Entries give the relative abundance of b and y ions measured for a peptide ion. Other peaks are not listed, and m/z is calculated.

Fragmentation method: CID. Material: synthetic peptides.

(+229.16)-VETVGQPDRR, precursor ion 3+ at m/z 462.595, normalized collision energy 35
- [166.114,100] y2 2+
- [1055.557,45] b8
- [272.154,26] y4 2+
- [175.119,24] y1
- [606.333,24] b9 2+
- [559.329,23] b3
- [658.397,20] b4
- [446.247,19] y3
- [543.300,17] y4
- [331.220,12] y2
- [715.419,12] b5
- [364.694,10] y6 2+
- [843.477,10] b6
- [458.281,9] b2
- [414.228,8] y7 2+
- [329.239,6] b1
- [336.183,5] y5 2+
- [529.273,5] y9 2+
- [1057.538,4] y9
- [671.358,1] y5
- [728.380,1] y6

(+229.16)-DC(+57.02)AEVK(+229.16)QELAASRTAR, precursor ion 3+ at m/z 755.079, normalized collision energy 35
- [960.020,100] y15 2+
- [709.871,88] b8 2+
- [1045.059,82] b15 2+
- [705.307,59] b4
- [801.932,53] b10 2+
- [345.197,41] b1
- [645.350,41] b7 2+
- [779.965,41] y12 2+
- [581.321,35] b6 2+
- [837.450,29] b11 2+
- [845.495,29] y8
- [423.251,24] y8 2+
- [730.431,24] y11 2+
- [766.413,24] b9 2+
- [880.966,24] b12 2+
- [959.017,24] b13 2+
- [1009.541,24] b14 2+
- [576.265,18] b3
- [732.411,18] y7
- [880.005,18] y14 2+
- [590.337,12] y5
- [661.374,12] y6
- [804.376,12] b5
- [844.486,12] y13 2+
- [974.538,12] y9
- [347.204,6] y3
- [487.773,6] y9 2+
- [505.228,6] b2
- [551.802,6] y10 2+
- [1418.735,6] b8

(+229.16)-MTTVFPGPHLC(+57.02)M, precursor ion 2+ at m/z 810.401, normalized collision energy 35
- [599.318,100] b9 2+
- [662.374,65] b4
- [735.875,60] b11 2+
- [655.860,35] b10 2+
- [963.517,22] b7
- [657.285,15] y5
- [958.427,13] y8
- [563.306,12] b3
- [361.211,11] b1
- [714.306,6] y6
- [1197.629,5] b9
- [560.232,4] y4
- [1259.591,4] y11
- [462.258,3] b2
- [423.173,2] y3
- [906.496,2] b6
- [1057.496,2] y9
- [310.089,1] y2
- [479.717,1] y8 2+
- [1158.543,1] y10

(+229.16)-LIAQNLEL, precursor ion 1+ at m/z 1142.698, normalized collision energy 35
- [1011.604,100] b7
- [882.561,53] b6
- [769.477,39] b5
- [655.434,21] b4
- [456.338,16] b2
- [527.375,14] b3
- [343.254,6] b1
- [800.451,3] y7

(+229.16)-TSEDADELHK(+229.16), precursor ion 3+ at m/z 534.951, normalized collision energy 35
- [513.335,100] y2
- [376.276,69] y1
- [471.266,52] y6 2+
- [257.171,50] y2 2+
- [528.780,47] y7 2+
- [662.319,46] b4
- [977.426,41] b7
- [848.383,37] b6
- [1090.510,32] b8
- [313.713,26] y3 2+
- [614.288,22] b9 2+
- [378.234,18] y4 2+
- [733.357,12] b5
- [626.419,8] y3
- [547.292,6] b3
- [435.748,4] y5 2+
- [418.250,3] b2
- [331.218,2] b1
- [593.301,2] y8 2+
- [636.817,2] y9 2+
- [755.461,2] y4
- [870.488,1] y5

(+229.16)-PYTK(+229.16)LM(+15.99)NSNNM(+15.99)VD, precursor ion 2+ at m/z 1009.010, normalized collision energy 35
- [942.492,100] b12 2+
- [892.957,70] b11 2+
- [819.440,30] b10 2+
- [948.592,20] b4
- [1061.676,20] b5
- [762.418,10] b9 2+
- [1208.711,10] b6

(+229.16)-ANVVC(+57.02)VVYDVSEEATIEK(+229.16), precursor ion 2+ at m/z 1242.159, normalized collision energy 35
- [971.555,100] b7
- [1135.604,60] y8
- [1134.618,52] b8
- [1611.832,52] y12
- [872.486,47] b6
- [1512.763,45] y11
- [1249.645,40] b9
- [613.387,39] b4
- [1349.700,35] y10
- [1348.713,31] b10
- [505.318,26] y2
- [376.276,24] y1
- [1870.931,23] y14
- [790.487,22] y5
- [618.402,21] y3
- [1693.830,21] b13
- [773.418,20] b5
- [919.530,19] y6
- [1234.673,19] y9
- [415.250,18] b2
- [514.319,18] b3
- [1048.572,16] y7
- [1764.868,15] b14
- [1969.999,14] y15
- [719.450,8] y4
- [1435.745,7] b11
- [1564.788,7] b12
- [1865.915,7] b15
- [1092.059,6] y17 2+
- [1710.900,6] y13
- [1978.999,6] b16
- [985.503,4] y15 2+
- [756.885,3] y11 2+
- [855.954,2] y13 2+

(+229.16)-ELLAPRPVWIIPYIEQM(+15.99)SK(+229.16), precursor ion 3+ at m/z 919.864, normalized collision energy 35
- [759.474,100] b11 2+
- [876.484,59] y12 2+
- [585.381,53] b3
- [738.402,53] y4
- [889.532,53] b13 2+
- [1240.645,47] y8
- [702.932,41] b10 2+
- [376.276,35] y1
- [867.444,35] y5
- [490.768,29] y6 2+
- [826.950,29] y11 2+
- [1191.658,29] b18 2+
- [620.826,24] y8 2+
- [1105.693,24] b8
- [1517.941,24] b11
- [656.418,18] b4
- [753.471,18] b5
- [808.000,18] b12 2+
- [946.074,18] b14 2+
- [980.528,18] y6
- [1010.595,18] b15 2+
- [1074.625,18] b16 2+
- [1087.106,18] y16 2+
- [1291.772,18] b9
- [463.308,12] y2
- [503.816,12] b7 2+
- [553.350,12] b8 2+
- [610.343,12] y3
- [1006.625,12] b7
- [1051.587,12] y15 2+
- [1143.592,12] y7
- [1148.142,12] b17 2+
- [1200.190,12] y18 2+
- [472.297,6] b2
- [572.299,6] y7 2+
- [646.390,6] b9 2+
- [733.910,6] y10 2+
- [909.572,6] b6
- [1404.856,6] b10

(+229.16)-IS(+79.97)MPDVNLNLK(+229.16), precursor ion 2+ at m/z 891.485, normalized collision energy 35
- [1141.678,100] y8
- [929.598,52] y6
- [853.373,45] b5
- [1272.718,39] y9
- [376.276,35] y1
- [603.403,23] y3
- [830.530,23] y5
- [343.254,19] b1
- [489.360,19] y2
- [716.487,16] y4
- [636.863,13] y9 2+
- [641.293,13] b3
- [1179.568,10] b8
- [1406.695,10] b10
- [510.253,6] b2
- [952.441,6] b6
- [1066.484,6] b7
- [1293.611,6] b9
- [738.346,3] b4
- [1044.625,3] y7

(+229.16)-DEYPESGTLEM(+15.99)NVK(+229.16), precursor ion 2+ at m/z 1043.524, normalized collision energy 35
- [637.303,100] b3
- [1449.746,83] y11
- [474.240,74] b2
- [863.398,50] b5
- [1350.626,37] b10
- [345.197,33] b1
- [1223.650,30] y9
- [376.276,26] y1
- [475.344,24] y2
- [1612.809,24] y12
- [950.430,20] b6
- [1221.584,17] b9
- [589.387,15] y3
- [736.422,15] y4
- [1108.500,15] b8
- [1136.618,15] y8
- [865.465,13] y5
- [1710.773,13] b13
- [978.549,9] y6
- [1007.452,9] b7
- [1352.693,9] y10
- [1741.852,9] y13
- [725.376,7] y11 2+
- [734.356,7] b4
- [1497.662,7] b11
- [1611.705,7] b12
- [1079.597,4] y7
- [806.908,2] y12 2+

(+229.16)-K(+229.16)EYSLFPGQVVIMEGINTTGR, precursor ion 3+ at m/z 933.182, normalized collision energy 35
- [853.998,100] b11 2+
- [613.863,80] b6 2+
- [754.929,80] b9 2+
- [910.540,55] b12 2+
- [1226.719,52] b6
- [1091.551,46] y10
- [978.467,40] y9
- [1190.620,40] y11
- [804.464,38] b10 2+
- [718.384,36] y7
- [1040.581,31] b14 2+
- [847.427,28] y8
- [540.329,27] b5 2+
- [786.414,26] y15 2+
- [1079.650,19] b5
- [1571.821,15] y15
- [483.787,14] b4 2+
- [976.060,14] b13 2+
- [1041.538,14] y19 2+
- [1289.688,14] y12
- [662.389,10] b7 2+
- [1125.634,10] b16 2+
- [548.279,8] y5
- [859.948,8] y16 2+
- [879.534,8] b3
- [661.363,7] y6
- [1182.656,6] b17 2+
- [690.900,5] b8 2+
- [716.471,5] b2
- [587.428,4] b1
- [966.566,4] b4
- [1069.092,4] b15 2+
- [1474.768,4] y14
- [358.739,3] b2 2+
- [359.696,3] y7 2+
- [440.271,3] b3 2+
- [546.279,3] y10 2+
- [737.888,3] y14 2+
- [1233.179,3] b18 2+
- [1283.703,3] b19 2+
- [1312.214,3] b20 2+
- [1508.851,3] b9
- [333.188,2] y3
- [434.236,2] y4
- [645.348,2] y12 2+
- [709.377,2] y13 2+
- [916.490,2] y17 2+
- [1106.059,2] y20 2+
- [1417.747,2] y13
- [1607.920,2] b10
- [960.006,1] y18 2+
- [1323.771,1] b7
- [1380.793,1] b8
- [1718.889,1] y16

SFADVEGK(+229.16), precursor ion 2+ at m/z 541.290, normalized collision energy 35
- [562.340,100] y3
- [433.297,77] y2
- [520.240,69] b5
- [649.283,39] b6
- [376.276,29] y1
- [661.408,17] y4
- [424.240,15] y6 2+
- [421.172,12] b4
- [776.435,12] y5
- [235.108,9] b2
- [706.304,9] b7
- [847.472,8] y6
- [306.145,6] b3
- [331.208,2] y4 2+
- [388.721,2] y5 2+